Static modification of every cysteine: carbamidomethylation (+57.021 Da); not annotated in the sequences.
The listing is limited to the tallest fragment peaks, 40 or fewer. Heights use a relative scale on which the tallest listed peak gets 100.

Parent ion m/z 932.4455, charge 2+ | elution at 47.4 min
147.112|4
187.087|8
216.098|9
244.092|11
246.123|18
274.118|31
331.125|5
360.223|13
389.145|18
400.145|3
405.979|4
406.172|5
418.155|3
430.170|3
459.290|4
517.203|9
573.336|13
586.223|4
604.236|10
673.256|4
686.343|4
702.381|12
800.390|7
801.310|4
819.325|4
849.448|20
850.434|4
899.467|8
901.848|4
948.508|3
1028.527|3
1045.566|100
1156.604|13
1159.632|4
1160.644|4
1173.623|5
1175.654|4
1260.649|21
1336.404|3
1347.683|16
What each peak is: 147.112: y1 +K; 360.223: y3 +NV; 459.290: y4 +V; 573.336: y5 +N; 702.381: y6 +E; 849.448: y7 +F; 948.508: y8 +V; 1045.566: y9 +P; 1173.623: y10 +Q; 1260.649: y11 +S; 1347.683: y12 +S; 274.118: b2 +SW; 389.145: b3 +D; 517.203: b4 +Q; 604.236: b5 +S; 819.325: b7 +SQ; 1028.527: y9-NH3; 1156.604: y10-NH3; 586.223: b5-H2O; 673.256: b6-H2O; 801.310: b7-H2O; 246.123: a2; 216.098: int. QS; 244.092: int. DQ; 331.125: int. DQS; 418.155: int. DQSS; 430.170: int. WDQ
Ranked matches: {"SWDQSSQPVFENVNVK": "almost certain, 99%"}
Modifications: none; Molecular formula: C82H122N22O28; Mass error: -1.8 ppm; Protein: BRCA1-A complex subunit RAP80 (UIMC1, Q96RL1); Order taken from the database: S1-W2, N14-V15

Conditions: Derived from Homo sapiens. Spectra were acquired by HCD fragmentation.